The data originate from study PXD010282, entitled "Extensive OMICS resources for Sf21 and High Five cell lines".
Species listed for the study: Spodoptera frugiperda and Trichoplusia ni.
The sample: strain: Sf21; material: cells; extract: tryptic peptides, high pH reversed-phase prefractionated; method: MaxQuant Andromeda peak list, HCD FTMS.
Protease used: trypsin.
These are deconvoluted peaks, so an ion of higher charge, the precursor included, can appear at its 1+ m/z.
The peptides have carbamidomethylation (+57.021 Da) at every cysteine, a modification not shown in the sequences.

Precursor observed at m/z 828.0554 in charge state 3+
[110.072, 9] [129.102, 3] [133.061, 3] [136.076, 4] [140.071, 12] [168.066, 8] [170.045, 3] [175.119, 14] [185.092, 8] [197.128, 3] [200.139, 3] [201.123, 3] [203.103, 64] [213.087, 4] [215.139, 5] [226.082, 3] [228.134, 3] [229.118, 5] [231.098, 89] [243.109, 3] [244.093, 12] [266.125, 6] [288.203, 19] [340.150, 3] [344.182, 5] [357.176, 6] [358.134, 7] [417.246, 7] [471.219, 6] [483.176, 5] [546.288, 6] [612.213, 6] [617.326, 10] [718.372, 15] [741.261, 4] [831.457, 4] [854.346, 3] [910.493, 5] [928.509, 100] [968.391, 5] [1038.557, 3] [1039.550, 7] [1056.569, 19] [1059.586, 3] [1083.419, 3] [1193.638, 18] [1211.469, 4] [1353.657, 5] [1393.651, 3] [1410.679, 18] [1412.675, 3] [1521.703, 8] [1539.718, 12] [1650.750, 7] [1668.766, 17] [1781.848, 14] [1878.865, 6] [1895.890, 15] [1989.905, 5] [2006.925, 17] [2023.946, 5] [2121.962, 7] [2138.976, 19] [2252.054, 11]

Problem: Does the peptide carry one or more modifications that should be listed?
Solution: Nope.

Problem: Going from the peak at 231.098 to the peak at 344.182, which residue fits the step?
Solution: Gap of 113.084 observed, consistent with residue mass 113.084 for leucine or isoleucine (L/I).

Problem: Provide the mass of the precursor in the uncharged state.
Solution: 2481.144 Da; that is (m/z − 1.00728) times 3.

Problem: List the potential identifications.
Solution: TEIDQNLEEGCHQPLTAEELR
Posterior probability: 99%
Alternative assignments: nothing close

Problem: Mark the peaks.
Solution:
mz,ion
110.072,immonium H
175.119,y1
197.128,internal-LT-H2O
200.139,internal-NL-CO
201.123,internal-ID-CO
203.103,a2
213.087,b2-H2O
215.139,internal-LT
228.134,internal-NL
229.118,internal-ID
231.098,b2
243.109,internal-QN
244.093,internal-DQ
266.125,internal-HQ
288.203,y2
344.182,b3
357.176,internal-IDQ
358.134,internal-DQN
417.246,y3
471.219,internal-IDQN
483.176,internal-GCHQ
546.288,y4
617.326,y5
718.372,y6
831.457,y7
910.493,y8-H2O
928.509,y8
1038.557,y9-H2O
1039.550,y9-NH3
1056.569,y9
1353.657,y11
1393.651,y12-NH3
1410.679,y12
1521.703,y13-H2O
1539.718,y13
1650.750,y14-H2O
1668.766,y14
1781.848,y15
1878.865,y16-NH3
1895.890,y16
2006.925,y17-NH3
2023.946,y17
2121.962,y18-NH3
2138.976,y18
2252.054,y19

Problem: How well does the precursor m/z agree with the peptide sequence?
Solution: That is an error of +0.1 ppm, since the calculated m/z is 828.0553.